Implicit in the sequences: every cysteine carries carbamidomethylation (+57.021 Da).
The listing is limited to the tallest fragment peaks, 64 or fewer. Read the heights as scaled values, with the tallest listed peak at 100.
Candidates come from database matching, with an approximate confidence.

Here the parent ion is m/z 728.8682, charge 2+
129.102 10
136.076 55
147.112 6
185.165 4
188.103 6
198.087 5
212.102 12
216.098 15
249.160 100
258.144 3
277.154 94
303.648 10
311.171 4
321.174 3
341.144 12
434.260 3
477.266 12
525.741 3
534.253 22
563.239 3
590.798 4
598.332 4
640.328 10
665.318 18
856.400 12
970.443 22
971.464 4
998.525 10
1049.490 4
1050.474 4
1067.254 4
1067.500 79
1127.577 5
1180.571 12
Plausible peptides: {"YLLPNESYTTQK": "99%"}
Share of listed intensity explained: 83%
Species: Streptococcus mutans
Observed mass: 1455.722 Da
Stretches of unproven order: Y1-L2, E6-S7, T9-Q11
Peak annotations: {"129.102": "y1-H2O", "136.076": "imm(Y)", "147.112": "y1", "212.102": "PN internal", "249.160": "a2", "258.144": "y2-NH3", "277.154": "b2", "341.144": "PNE internal", "477.266": "y4", "525.741": "y9-NH3++", "534.253": "y9++", "590.798": "y10++", "640.328": "y5", "856.400": "y7", "970.443": "y8", "1049.490": "y9-H2O", "1050.474": "y9-NH3", "1067.500": "y9", "1180.571": "y10"}

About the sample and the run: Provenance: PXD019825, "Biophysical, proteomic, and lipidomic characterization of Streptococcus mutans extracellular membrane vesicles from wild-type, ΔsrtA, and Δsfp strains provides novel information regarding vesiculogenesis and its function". organism=Streptococcus mutans serotype C. Recorded for this sample: material: cytoplasmic membrane; medium: Terleckyj defined medium; genotype: srtA deletion. Peptides were produced with trypsin as the protease. Instrument | Q Exactive HF.